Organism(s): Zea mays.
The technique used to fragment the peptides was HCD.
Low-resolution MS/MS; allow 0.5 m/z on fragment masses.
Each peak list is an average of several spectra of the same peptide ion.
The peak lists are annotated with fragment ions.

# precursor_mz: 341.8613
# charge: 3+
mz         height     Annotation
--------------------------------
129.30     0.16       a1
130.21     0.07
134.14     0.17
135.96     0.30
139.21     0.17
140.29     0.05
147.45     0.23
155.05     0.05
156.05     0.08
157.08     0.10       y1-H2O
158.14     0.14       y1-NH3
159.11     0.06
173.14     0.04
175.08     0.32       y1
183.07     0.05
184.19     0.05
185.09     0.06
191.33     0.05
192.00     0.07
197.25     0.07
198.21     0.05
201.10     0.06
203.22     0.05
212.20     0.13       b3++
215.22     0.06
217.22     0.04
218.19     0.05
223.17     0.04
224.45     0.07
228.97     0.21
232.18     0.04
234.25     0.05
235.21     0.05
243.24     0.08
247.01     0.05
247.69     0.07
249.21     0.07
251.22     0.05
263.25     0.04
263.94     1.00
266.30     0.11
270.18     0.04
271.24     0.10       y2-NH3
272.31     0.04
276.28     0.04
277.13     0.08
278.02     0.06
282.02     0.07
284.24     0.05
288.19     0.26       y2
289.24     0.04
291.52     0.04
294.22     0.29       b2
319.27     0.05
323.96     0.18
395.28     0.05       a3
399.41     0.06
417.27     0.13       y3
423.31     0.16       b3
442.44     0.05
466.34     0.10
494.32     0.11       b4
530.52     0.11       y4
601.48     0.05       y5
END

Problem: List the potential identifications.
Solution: RHEALELR
Certainty: confident, 99%